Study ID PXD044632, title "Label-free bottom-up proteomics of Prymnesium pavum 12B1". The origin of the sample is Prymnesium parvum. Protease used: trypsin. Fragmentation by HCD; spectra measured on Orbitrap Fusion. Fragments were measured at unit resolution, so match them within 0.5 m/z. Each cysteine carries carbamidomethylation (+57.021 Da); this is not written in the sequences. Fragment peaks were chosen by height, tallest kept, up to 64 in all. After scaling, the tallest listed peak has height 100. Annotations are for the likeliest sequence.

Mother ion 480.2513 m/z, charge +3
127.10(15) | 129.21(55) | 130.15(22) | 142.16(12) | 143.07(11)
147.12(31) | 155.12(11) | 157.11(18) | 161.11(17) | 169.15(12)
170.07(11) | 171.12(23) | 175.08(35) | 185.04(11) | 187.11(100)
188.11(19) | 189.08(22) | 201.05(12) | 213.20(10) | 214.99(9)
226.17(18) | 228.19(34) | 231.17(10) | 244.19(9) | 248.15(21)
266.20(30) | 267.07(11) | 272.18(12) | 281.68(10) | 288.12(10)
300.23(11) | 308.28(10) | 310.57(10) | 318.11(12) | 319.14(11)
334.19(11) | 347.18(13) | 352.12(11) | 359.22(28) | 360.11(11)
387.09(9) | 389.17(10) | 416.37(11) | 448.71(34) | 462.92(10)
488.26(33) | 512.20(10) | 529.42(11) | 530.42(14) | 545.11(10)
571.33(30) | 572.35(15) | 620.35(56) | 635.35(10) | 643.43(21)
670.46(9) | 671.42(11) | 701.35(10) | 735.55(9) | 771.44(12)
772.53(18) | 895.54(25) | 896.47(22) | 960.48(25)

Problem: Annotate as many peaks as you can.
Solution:
175.08: y1
288.12: y2
359.22: y3
488.26: y4
635.35: y5
214.99: b2
352.12: b3
157.11: y1-H2O
334.19: b3-H2O
187.11: a2
318.11: y5++ or b8+++

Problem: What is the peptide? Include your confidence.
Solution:
- DVHKPQVM[Oxidation]EALR [0.99]

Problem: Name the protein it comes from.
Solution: Ribosomal protein L10e/L16 domain-containing protein (AB1Y20_003909, A0AB34J8C3), residues 142 to 153.